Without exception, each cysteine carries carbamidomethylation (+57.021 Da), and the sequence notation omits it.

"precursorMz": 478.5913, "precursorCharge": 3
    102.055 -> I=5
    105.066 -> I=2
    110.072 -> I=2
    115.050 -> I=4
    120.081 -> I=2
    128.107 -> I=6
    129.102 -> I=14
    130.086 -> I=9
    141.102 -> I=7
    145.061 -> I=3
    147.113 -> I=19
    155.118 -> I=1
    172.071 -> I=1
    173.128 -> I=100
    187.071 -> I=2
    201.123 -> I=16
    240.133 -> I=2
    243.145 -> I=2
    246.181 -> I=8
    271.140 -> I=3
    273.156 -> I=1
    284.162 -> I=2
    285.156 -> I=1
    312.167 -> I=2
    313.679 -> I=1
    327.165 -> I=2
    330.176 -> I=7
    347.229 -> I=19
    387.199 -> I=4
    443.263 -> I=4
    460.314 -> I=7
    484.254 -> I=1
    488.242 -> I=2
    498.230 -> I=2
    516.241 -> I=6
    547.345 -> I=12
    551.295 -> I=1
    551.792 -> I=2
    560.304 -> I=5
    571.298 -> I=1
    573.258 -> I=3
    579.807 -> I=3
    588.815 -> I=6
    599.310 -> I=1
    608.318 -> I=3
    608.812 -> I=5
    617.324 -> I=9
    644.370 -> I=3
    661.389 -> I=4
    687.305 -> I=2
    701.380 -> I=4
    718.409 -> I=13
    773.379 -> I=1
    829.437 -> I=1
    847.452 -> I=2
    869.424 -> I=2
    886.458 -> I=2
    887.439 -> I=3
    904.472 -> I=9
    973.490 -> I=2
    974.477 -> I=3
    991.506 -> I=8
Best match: SIK(+114.04)SGEGNSITVK, probability 0.99
Modified residues: a diglycine remnant of ubiquitin on K3; Chemical formula: C59H104N18O23; Theoretical neutral mass: 1432.7522 Da; Explained intensity: 80%; Cleavages seen: 11 of 12; Species: Mus musculus; Precursor neutral mass: 1432.752 Da; Residues the ladder does not order: S1-I2
Fragment matches: 173.13 -> a2+ | 347.23 -> y3+ | 147.11 -> y1+ | 201.12 -> b2+ | 129.10 -> y1-H2O+ | 718.41 -> y7+ | 547.35 -> y5+ | 617.32 -> y11++ | 904.47 -> y9+ | 130.09 -> y1-NH3+ | 246.18 -> y2+ | 991.51 -> y10+ | 460.31 -> y4+ | 330.18 -> internal-K(+114.04)S | 516.24 -> internal-K(+114.04)SGE | 608.81 -> y11-NH3++ | 102.06 -> imm. E | 443.26 -> b3+ | 661.39 -> y6+ | 387.20 -> internal-K(+114.04)SG | 701.38 -> y7-NH3+ | 145.06 -> internal-SG | 608.32 -> y11-H2O++ | 974.48 -> y10-NH3+ | 847.45 -> y8+ | 187.07 -> internal-GE | 886.46 -> y9-H2O+ | 973.49 -> y10-H2O+ | 312.17 -> internal-K(+114.04)S-H2O | 285.16 -> b5-H2O++ | 829.44 -> y8-H2O+ | 172.07 -> internal-GN | 773.38 -> b7+

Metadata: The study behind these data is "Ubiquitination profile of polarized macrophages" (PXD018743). Sampled organism(s): Mus musculus. The sample: material: macrophages; treatment: lipopolysaccharide; extract: K-ε-GG ubiquitin remnant peptide enrichment. Digestion was done with trypsin. Mass spectrometer Q Exactive, fragmentation HCD.